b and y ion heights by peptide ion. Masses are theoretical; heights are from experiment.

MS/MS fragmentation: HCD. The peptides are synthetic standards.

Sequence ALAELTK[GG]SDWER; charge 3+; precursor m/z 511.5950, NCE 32
175.119/22 (y_1)
185.128/52 (b_2)
256.166/11 (b_3)
304.162/13 (y_2)
385.208/6 (b_4)
467.723/19 (y_6 2+)
490.241/45 (y_3)
518.246/39 (y_7 2+)
574.788/24 (y_8 2+)
605.268/27 (y_4)
639.310/7 (y_9 2+)
674.828/14 (y_10 2+)
692.300/100 (y_5)
731.370/3 (y_11 2+)
934.438/44 (y_6)
1035.485/48 (y_7)
1148.569/19 (y_8)

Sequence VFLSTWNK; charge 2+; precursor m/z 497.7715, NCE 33
147.113/8 (y_1)
247.144/53 (b_2)
261.156/40 (y_2)
360.228/2 (b_3)
447.235/28 (y_3)
448.237/5 (y_7 2+)
548.283/21 (y_4)
635.315/63 (y_5)
748.399/100 (y_6)
895.467/36 (y_7)

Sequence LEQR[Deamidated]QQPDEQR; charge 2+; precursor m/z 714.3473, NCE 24
175.119/6 (y_1)
243.134/8 (b_2)
303.178/9 (y_2)
371.193/14 (b_3)
432.220/7 (y_3)
528.278/7 (b_4)
529.255/2 (y_8 2+)
547.247/2 (y_4)
563.262/1 (b_9 2+)
593.284/37 (y_9 2+)
627.292/2 (b_10 2+)
644.300/100 (y_5)
656.336/11 (b_5)
657.805/3 (y_10 2+)
772.358/31 (y_6)
784.395/20 (b_6)
900.417/28 (y_7)
996.474/1 (b_8)
1057.502/8 (y_8)
1125.517/2 (b_9)
1185.561/3 (y_9)
1253.576/1 (b_10)

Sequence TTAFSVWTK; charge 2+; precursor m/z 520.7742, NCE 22
147.113/3 (y_1)
203.103/50 (b_2)
248.160/3 (y_2)
274.140/8 (b_3)
419.727/2 (y_7 2+)
421.208/3 (b_4)
434.240/5 (y_3)
470.250/5 (y_8 2+)
533.308/4 (y_4)
620.340/22 (y_5)
767.409/38 (y_6)
838.446/100 (y_7)
939.493/5 (y_8)

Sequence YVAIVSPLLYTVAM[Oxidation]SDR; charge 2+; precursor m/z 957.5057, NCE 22
175.119/1 (y_1)
263.139/21 (b_2)
290.146/1 (y_2)
334.176/60 (b_3)
377.178/6 (y_3)
447.260/63 (b_4)
524.213/7 (y_4)
546.329/46 (b_5)
595.250/13 (y_5)
633.361/33 (b_6)
641.329/8 (y_11 2+)
684.845/10 (y_12 2+)
694.319/6 (y_6)
734.379/2 (y_13 2+)
790.921/7 (y_14 2+)
795.367/17 (y_7)
826.440/13 (y_15 2+)
843.497/7 (b_8)
956.582/9 (b_9)
1071.514/9 (y_9)
1119.645/4 (b_10)
1184.598/4 (y_10)
1220.693/3 (b_11)
1281.651/89 (y_11)
1319.761/1 (b_12)
1368.683/100 (y_12)
1467.751/55 (y_13)
1580.835/7 (y_14)
1651.872/7 (y_15)

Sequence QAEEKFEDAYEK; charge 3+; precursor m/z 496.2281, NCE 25
147.113/26 (y_1)
200.103/9 (b_2)
220.113/2 (y_3 2+)
255.632/5 (y_4 2+)
276.155/15 (y_2)
313.145/8 (y_5 2+)
329.146/2 (b_3)
439.219/42 (y_3)
451.201/21 (y_7 2+)
510.256/56 (y_4)
515.248/60 (y_8 2+)
579.769/58 (y_9 2+)
586.283/2 (b_5)
625.283/100 (y_5)
644.291/68 (y_10 2+)
670.786/8 (b_11 2+)
679.809/49 (y_11 2+)
754.325/39 (y_6)
901.394/30 (y_7)
1029.489/3 (y_8)
1048.458/2 (b_9)

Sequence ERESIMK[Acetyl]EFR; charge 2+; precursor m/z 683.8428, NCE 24
175.119/10 (y_1)
286.151/7 (b_2)
322.187/54 (y_2)
415.194/3 (b_3)
619.322/100 (y_9 2+)
621.336/6 (y_4)
752.376/9 (y_5)
865.460/3 (y_6)
916.456/4 (b_7)
952.492/12 (y_7)
1045.498/40 (b_8)
1081.535/15 (y_8)
1192.567/8 (b_9)

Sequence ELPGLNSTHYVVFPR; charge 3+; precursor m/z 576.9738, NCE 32
175.119/6 (y_1)
243.134/17 (b_2)
272.172/16 (y_2)
340.187/13 (b_3)
419.240/27 (y_3)
459.253/14 (y_7 2+)
509.777/4 (y_8 2+)
518.309/47 (y_4)
553.293/12 (y_9 2+)
610.315/32 (y_10 2+)
617.377/51 (y_5)
666.857/21 (y_11 2+)
695.367/73 (y_12 2+)
743.894/100 (y_13 2+)
780.440/43 (y_6)
917.499/19 (y_7)
1018.547/8 (y_8)
1105.579/8 (y_9)
1219.622/5 (y_10)